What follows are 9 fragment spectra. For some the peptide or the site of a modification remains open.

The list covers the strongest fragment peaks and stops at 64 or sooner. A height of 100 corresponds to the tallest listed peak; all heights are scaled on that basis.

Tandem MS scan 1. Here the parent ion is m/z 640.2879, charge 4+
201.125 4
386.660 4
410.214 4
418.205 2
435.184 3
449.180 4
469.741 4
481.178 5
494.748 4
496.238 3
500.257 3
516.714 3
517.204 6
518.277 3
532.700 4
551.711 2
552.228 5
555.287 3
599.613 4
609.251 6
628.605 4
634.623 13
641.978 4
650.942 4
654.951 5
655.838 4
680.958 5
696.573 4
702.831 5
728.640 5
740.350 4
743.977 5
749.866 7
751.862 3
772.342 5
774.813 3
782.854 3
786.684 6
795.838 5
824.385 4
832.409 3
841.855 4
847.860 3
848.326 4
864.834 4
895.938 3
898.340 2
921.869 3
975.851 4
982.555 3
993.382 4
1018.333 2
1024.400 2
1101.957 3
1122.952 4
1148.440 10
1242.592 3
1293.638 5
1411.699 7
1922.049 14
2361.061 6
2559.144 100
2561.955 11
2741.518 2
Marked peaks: y4 518.277, y7(2+) +KYE 469.741, y10(2+) +KED 655.838, y11 +T 1411.699, y12(2+) +S 749.866, y12(3+) 500.257, y14(2+) +EY 895.938, y18(2+) 1122.952, y19(3+) +I 786.684, y20(3+) +L 824.385, b2 +SL 201.125, b17(3+) 680.958, y10-NH3 1293.638
Suggested sequence: SLIASEEEYSTKEDKYEEEIK with a calcium ion in place of two protons (+37.947 Da); the site is not settled (prob. 40%)

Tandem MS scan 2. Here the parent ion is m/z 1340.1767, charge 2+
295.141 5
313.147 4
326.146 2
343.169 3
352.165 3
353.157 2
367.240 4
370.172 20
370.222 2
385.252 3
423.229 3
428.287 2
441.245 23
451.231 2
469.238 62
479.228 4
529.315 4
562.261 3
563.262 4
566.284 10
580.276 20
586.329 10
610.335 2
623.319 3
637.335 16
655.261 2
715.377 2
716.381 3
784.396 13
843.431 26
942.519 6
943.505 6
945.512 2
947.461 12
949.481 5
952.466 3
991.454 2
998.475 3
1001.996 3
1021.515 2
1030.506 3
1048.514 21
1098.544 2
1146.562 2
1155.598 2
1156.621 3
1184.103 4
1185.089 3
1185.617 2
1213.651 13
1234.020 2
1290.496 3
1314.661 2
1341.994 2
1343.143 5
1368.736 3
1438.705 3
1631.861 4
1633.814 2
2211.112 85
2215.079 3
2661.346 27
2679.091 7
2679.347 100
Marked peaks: y3 +PIR 385.252, y5 +GS 529.315, y6 +G 586.329, y7 +E 715.377, y8 +Q 843.431, y9 +V 942.519, y11 +TL 1156.621, y12 +G 1213.651, y16 1631.861, y21 2211.112, y22(2+) +V 1155.598, y23(2+) +G 1184.103, b4 313.147, b5 +G 370.172, b6 +V 469.238, b7 +P 566.284, b8 +A 637.335, b9 +F 784.396, b10 +Y 947.461, b11 +T 1048.514, b4-H2O 295.141, b5-H2O 352.165, b6-H2O 451.231, b11-H2O 1030.506, a6 441.245, prec 2679.347, PAFY internal 479.228, PAFYT internal 580.276
Suggested sequence: (+26.02)-AGGTGVPAFYTPTGYGTLVQEGGSPIR (prob. 90%)
Modifications: an acetaldehyde adduct on the N-terminus; Precursor mass error: +1.8 ppm; Residues whose order the peaks leave open: A1-T4, P12-Y15, T17-L18, G23-S24, P25-R27

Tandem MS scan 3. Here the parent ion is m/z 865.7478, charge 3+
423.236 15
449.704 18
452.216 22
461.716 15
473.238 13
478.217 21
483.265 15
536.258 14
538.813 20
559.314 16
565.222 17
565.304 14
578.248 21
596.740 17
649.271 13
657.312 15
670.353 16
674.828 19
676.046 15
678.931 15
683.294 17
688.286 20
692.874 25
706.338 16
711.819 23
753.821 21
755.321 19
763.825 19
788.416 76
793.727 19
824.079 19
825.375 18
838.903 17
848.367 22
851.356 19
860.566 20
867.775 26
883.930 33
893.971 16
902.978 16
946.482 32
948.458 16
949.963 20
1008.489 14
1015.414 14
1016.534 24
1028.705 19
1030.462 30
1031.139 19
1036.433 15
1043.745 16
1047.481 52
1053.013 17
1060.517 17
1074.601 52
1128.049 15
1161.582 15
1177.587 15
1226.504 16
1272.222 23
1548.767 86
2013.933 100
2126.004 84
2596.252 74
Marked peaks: y5 559.314, y7 +TQ 788.416, y9 +DI 1016.534, y14 1548.767, y19 2126.004, y21(2+) +PV 1161.582, y22(3+) +G 793.727, b8 851.356, b10 +PV 1047.481, y6-NH3 670.353, b5-H2O 452.216, b6-H2O 565.304
Suggested sequence: ESGPVLDMPVPSSFNDITQEAALR with a sodium ion in place of a proton (+21.982 Da); the site is not settled (prob. 40%)

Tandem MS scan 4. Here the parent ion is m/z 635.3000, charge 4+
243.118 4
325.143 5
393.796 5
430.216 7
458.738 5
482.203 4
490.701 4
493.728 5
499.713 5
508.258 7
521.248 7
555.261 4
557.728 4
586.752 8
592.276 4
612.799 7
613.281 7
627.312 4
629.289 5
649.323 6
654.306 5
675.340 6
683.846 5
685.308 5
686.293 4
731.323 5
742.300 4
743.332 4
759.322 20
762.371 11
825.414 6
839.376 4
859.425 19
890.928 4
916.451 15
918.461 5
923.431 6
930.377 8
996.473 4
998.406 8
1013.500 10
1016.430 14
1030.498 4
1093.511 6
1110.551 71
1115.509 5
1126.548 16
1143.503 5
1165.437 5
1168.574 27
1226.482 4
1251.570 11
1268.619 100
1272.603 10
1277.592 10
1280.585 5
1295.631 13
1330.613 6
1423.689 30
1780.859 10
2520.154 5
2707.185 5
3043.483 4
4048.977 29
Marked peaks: y6 675.340, y7 +S 762.371, y8 +P 859.425, y8(2+) 430.216, y9 +G 916.451, y10 +P 1013.500, y11 +P 1110.551, y13 +QG 1295.631, y14(2+) +A 683.846, y15 +G 1423.689, y16(3+) +V 508.258, b8 759.322, b11 +P(+15.99)GS 1016.430, y10-NH3 996.473, b8-NH3 742.300, b11-H2O 998.406, b11-H2O(2+) 499.713, b14-H2O(2+) 613.281
Suggested sequence: GESGNKGEP(+15.99)GSVGAQGPPGPSGEEGKR (prob. 40%)

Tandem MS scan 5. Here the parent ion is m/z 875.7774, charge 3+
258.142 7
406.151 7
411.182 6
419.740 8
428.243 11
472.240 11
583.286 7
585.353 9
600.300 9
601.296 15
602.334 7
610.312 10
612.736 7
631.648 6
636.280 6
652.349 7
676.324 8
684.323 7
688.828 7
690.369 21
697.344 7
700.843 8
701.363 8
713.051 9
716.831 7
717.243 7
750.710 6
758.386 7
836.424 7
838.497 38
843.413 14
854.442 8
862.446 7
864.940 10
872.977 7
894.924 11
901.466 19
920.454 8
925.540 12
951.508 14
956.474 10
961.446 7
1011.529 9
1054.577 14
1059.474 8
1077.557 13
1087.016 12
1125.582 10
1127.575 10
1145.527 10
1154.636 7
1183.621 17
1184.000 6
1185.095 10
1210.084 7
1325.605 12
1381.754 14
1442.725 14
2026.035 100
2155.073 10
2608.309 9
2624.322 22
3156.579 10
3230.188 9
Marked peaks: y5 585.353, y8 +PGV 838.497, y9 +S 925.540, y10 +E 1054.577, y11 +E 1183.621, y13(2+) +PV 690.369, y16(2+) +PE(+21.98)T 864.940, y19 +PLS 2026.035, y20(2+) +Q 1077.557, b3 +ASV 258.142, b5 +DV 472.240, b6 +Q 600.300, b7 +P 697.344, b11 1145.527, b14 +TPV 1442.725, y18-NH3(2+) 956.474
Suggested sequence: ASVDVQPLSPETPVEESPGVDLPLK and a sodium ion in place of a proton (+21.982 Da), position not fixed by the fragments (prob. 90%)

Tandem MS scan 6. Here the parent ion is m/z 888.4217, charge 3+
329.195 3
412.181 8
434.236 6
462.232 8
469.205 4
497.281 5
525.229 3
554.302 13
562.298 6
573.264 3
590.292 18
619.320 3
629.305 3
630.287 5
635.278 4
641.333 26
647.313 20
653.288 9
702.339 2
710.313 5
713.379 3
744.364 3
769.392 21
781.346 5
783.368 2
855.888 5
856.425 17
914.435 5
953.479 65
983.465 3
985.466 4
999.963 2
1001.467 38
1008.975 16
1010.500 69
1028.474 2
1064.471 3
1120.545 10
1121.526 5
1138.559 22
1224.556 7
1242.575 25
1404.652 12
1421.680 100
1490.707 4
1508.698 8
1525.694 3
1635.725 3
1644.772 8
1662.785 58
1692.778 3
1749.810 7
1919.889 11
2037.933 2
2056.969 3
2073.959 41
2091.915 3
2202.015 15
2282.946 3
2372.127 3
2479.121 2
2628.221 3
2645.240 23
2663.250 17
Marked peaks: y3 +GPR 329.195, y5 +PA 497.281, y6 +G 554.302, y7 +S 641.333, y9 +GA 769.392, y10 +S 856.425, y11 +P 953.479, y12 +G 1010.500, y13 +Q 1138.559, y16 +PGE 1421.680, y17 +S 1508.698, y18(2+) +G 783.368, y19 +P 1662.785, y20 +S 1749.810, y22 +P(+15.99)G 1919.889, y23(2+) +P 1008.975, y24 +G 2073.959, y25 +Q 2202.015, y27 +GL 2372.127, b5 462.232, b6 +Q 590.292, b7 +G 647.313, b8 +P 744.364, b10 +P(+15.99)G 914.435, b11 +S 1001.467, b14 +PGS 1242.575, b17 +PGE 1525.694, y13-H2O 1120.545, y13-NH3 1121.526, y16-NH3 1404.652, y16-H2O(2+) 702.339, y17-H2O 1490.707, y19-H2O 1644.772, y23-H2O(2+) 999.963, y24-H2O(2+) 1028.474, b6-NH3 573.264, b7-H2O 629.305, b7-NH3 630.287, b11-H2O 983.465, b14-H2O 1224.556, b18-H2O 1635.725, b19-H2O 1692.778, b24-H2O 2091.915, a5 434.236, a6 562.298, a7 619.320, prec 2663.250, PGEQ internal 412.181, PGEQG internal 469.205, PGSPGE internal 525.229
Suggested sequence: GFSGLQGPP(+15.99)GSPGSPGEQGPSGASGPAGPR (prob. 75%)

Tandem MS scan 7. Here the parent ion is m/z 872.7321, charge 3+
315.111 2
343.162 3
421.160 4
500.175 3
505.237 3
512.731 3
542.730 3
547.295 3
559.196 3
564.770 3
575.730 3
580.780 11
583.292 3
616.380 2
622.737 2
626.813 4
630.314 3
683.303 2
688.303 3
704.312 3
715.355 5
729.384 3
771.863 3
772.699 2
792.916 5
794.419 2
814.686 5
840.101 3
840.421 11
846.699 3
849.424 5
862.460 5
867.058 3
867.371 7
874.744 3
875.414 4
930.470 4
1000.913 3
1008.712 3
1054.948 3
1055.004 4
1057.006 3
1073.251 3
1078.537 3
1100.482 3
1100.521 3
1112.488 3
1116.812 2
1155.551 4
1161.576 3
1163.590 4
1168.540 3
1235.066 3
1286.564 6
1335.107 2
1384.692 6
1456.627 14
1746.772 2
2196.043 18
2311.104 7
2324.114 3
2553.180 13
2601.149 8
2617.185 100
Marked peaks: y10(2+) 580.780, y11(2+) +V 630.314, y14(2+) +PN(+0.98)L 792.916, y19(2+) 1055.004, y20 +S 2196.043, y22(2+) +C(+57.02)L 1235.066, b3 +M(+15.99)C(+57.02)L 421.160, b11(2+) 622.737, b13 +LV 1456.627, b18(2+) 1000.913, prec-NH3(3+) 867.058
Suggested sequence: M(+15.99)C(+57.02)LSSNGEHPN(+0.98)LVPC(+57.02)DATDLLQK (prob. 40%); M(+15.99)C(+57.02)LSSN(+0.98)GEHPNLVPC(+57.02)DATDLLQK (prob. 30%)

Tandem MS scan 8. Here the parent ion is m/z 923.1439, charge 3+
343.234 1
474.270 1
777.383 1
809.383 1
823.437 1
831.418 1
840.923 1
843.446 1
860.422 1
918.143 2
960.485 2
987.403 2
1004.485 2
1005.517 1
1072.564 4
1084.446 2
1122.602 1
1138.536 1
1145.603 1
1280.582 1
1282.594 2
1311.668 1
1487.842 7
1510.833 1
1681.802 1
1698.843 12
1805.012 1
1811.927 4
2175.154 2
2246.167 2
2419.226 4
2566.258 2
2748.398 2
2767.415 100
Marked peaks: y3 +PVK 343.234, y13 1487.842, y19 2175.154, y20 +A 2246.167, b9 987.403, b10 +P 1084.446, b12 +PV 1280.582, prec 2767.415
Suggested sequence: SLFSSAENEPPVPLVGNWRPPQPVK, carrying a sodium ion in place of a proton (+21.982 Da) at an undetermined site (prob. 40%)

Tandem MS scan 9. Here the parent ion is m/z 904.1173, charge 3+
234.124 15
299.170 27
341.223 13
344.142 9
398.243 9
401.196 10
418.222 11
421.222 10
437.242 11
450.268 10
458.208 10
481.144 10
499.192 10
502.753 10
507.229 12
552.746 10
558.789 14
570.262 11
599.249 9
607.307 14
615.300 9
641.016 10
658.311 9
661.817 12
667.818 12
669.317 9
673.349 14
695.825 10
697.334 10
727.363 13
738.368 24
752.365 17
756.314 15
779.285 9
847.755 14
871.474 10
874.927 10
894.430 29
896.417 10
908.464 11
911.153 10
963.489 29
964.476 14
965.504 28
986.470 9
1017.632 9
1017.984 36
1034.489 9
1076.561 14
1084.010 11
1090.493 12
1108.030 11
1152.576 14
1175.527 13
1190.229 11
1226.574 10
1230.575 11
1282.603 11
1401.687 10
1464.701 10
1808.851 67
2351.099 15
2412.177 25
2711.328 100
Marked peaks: y9 963.489, y10 +L 1076.561, y22 2412.177, b3 +GLQ 299.170, b4 +V 398.243, b13(2+) 695.825, b14(2+) +L 752.365, b19(2+) 1017.984, b22(2+) +MPS 1175.527, b24(2+) +IT 1282.603, b17-NH3(2+) 894.430
Suggested sequence: GLQVVEHAC(+57.02)SVTSLMLGETMPSITK plus a sodium ion in place of a proton (+21.982 Da), site not determined (prob. 40%)

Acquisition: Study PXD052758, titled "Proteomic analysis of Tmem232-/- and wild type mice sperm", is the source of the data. Sample from Mus musculus. Peptides were generated by digestion with trypsin. The instrument in this experiment was timsTOF Pro. Fragment peaks have been charge-reduced to 1+ wherever their charge could be determined.